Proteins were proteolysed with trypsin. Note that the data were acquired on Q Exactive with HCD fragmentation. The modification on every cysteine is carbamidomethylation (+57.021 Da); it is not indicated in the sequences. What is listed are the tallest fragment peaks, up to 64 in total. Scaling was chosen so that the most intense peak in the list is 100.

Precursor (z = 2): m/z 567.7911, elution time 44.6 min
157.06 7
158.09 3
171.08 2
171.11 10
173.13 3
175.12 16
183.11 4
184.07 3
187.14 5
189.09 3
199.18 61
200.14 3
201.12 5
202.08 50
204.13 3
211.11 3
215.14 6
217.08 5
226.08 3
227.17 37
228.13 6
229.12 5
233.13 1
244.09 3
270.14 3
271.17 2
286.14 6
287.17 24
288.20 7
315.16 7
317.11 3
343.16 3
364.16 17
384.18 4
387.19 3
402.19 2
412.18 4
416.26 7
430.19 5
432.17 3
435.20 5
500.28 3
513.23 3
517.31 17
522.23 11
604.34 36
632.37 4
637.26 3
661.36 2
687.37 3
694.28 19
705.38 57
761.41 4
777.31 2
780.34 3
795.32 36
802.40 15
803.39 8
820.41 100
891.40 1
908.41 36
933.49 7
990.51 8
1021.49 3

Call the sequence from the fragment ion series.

Precursor neutral mass is 1133.568 Da (m/z 567.7911, charge state 2+).

y series read C-terminus first; origin at water plus a proton (19.018):
y1 175.12: +156.10 = R
y2 288.20: +113.08 = L/I
y3 416.26: +128.06 = Q
y4 517.31: +101.05 = T
y5 604.34: +87.03 = S
y6 705.38: +101.04 = T
y7 820.41: +115.03 = D
y8 933.49: +113.08 = L/I
y9 990.51: +57.02 = G
Gap between the last y ion and the whole peptide (MH+): 144.06 = a mass that would fit G + S

b-ion series, N-terminus onward, starting at 1.007 (a proton):
b? 202.08: +201.07 = a mass that would fit N + S
b? 315.16: +113.08 = L/I
b? 430.19: +115.03 = D

From these steps alone: [144.06 Da]GLDTSTQLR. Any L could be I.

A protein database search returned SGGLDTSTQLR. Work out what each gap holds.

SG weighs 144.053, for the gap of 144.06.
Total: 1133.568 Da calculated, 1133.568 Da from the precursor.

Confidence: 99%
Peak identities: 175.12: y1; 288.20: y2; 416.26: y3; 517.31: y4; 604.34: y5; 705.38: y6; 820.41: y7; 933.49: y8; 990.51: y9; 202.08: b3; 315.16: b4; 430.19: b5; 158.09: y1-NH3; 271.17: y2-NH3; 500.28: y4-NH3; 687.37: y6-H2O; 802.40: y7-H2O; 402.19: y7-NH3²⁺; 184.07: b3-H2O; 412.18: b5-H2O; 513.23: b6-H2O; 287.17: a4; 171.08: int(TS-H2O); 171.11: int(GL); 189.09: int(TS); 201.12: int(LD-CO); 217.08: int(DT); 228.13: int(GGL); 229.12: int(LD); 286.14: int(GLD); 343.16: int(GGLD); 387.19: int(GLDT)